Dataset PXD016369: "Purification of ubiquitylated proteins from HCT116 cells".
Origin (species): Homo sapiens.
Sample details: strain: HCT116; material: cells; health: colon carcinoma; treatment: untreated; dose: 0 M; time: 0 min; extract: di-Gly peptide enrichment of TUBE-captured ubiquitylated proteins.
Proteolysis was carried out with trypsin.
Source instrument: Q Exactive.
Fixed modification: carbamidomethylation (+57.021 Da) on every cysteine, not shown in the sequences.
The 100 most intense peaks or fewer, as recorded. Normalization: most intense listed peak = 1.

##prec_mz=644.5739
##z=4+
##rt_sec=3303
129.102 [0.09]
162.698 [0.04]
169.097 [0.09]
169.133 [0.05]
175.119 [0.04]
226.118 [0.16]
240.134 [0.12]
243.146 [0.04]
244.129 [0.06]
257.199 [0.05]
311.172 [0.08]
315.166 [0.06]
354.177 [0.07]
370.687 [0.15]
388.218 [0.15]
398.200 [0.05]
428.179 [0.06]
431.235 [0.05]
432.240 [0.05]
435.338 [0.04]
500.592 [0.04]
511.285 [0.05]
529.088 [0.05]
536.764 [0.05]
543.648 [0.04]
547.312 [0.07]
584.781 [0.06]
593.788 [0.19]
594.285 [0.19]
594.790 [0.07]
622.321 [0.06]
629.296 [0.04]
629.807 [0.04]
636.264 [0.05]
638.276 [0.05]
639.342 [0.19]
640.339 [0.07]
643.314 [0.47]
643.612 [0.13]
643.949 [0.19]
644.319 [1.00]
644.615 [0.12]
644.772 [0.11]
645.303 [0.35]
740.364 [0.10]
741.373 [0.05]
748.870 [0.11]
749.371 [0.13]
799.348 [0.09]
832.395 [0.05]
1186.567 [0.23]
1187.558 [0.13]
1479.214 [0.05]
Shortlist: {"DKAPVQPQQSPAAAPGGTDEK[GG]PSGK": "strong"}
Precursor mass error: -0.4 ppm | Matched intensity: 38% | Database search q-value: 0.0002 | Protein: 26S proteasome non-ATPase regulatory subunit 2 (PSMD2, Q13200) | Position in protein: 7-31 | Species: Homo sapiens
Annotation: 1186.567 (y11) | 639.342 (b6) | 593.788 (y11^2) | 594.285 (y11^2 isotope) | 226.118 (b2-H2O) | 388.218 (y4) | 749.371 (y15^2 isotope) | 240.134 (int. PAA) | 748.870 (y15^2) | 740.364 (y15-NH3^2) | 129.102 (y1-H2O) | 169.097 (int. AP) | 311.172 (b6-H2O^2) | 594.790 (y11^2 2nd isotope) | 354.177 (int. QPQ) | 622.321 (b6-NH3) | 428.179 (int. PGGTD) | 244.129 (b2) | 584.781 (y11-H2O^2) | 315.166 (b3) | 511.285 (b5)